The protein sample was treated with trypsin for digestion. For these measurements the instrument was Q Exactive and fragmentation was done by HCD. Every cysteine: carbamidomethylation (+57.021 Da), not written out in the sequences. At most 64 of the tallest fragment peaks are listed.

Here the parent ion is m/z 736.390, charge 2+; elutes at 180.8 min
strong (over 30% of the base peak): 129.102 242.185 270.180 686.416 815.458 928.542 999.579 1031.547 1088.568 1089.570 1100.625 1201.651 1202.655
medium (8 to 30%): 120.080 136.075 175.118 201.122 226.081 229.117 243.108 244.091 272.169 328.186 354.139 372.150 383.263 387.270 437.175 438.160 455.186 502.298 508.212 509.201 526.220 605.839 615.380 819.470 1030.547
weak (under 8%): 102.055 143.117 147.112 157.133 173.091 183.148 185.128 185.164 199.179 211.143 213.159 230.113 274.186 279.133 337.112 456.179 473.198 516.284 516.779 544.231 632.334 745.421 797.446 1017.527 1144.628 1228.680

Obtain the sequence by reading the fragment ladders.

Precursor: m/z 736.390; charge: 2+; neutral mass: 1470.765 Da.

From a start of water plus a proton (19.018), the y ions read from the C-terminal end:
y1 175.118: +156.100 = R
y2 274.186: +99.068 = V
y3 387.270: +113.084 = L/I
y4 502.298: +115.028 = D
y5 615.380: +113.082 = L/I
y6 686.416: +71.036 = A
y7 815.458: +129.042 = E
y8 928.542: +113.084 = L/I
y9 999.579: +71.037 = A
y10 1100.625: +101.046 = T
y11 1228.680: +128.055 = Q
From the end of the y ladder to the whole peptide (MH+): 243.09 = tentatively D + Q, or E + N, or G + W, order unknown

The b series goes from the N-terminus, and its starting value is a proton (1.007):
b2 244.091: +243.084 = tentatively D + Q, or E + N, or G + W, order unknown
b3 372.150: +128.059 = Q
b4 473.198: +101.048 = T
b5 544.231: +71.033 = A

From these steps alone: {243.084}QTALEALDLVR. I and L are not distinguished.

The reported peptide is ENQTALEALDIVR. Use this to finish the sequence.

EN accounts for the 243.084 gap (calc. 243.086).
Whole peptide: calculated 1470.768 Da, measured 1470.765.

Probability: 99%
What each peak is: 102.055 a1+, 175.118 y1+, 226.081 b2-H2O+, 244.091 b2+, 274.186 y2+, 354.139 b3-H2O+, 372.150 b3+, 387.270 y3+, 455.186 b4-H2O+, 473.198 b4+, 502.298 y4+, 526.220 b5-H2O+, 544.231 b5+, 605.839 y11-H2O++, 615.380 y5+, 686.416 y6+, 797.446 y7-H2O+, 815.458 y7+, 928.542 y8+, 999.579 y9+, 1100.625 y10+, 1228.680 y11+
Further peaks fit a co-eluting peptide: VEVLGEVLVETQR [z=2] - 229.117 b2+, 328.186 b3+, 632.334 y5+, 745.421 y6+, 1030.547 y9+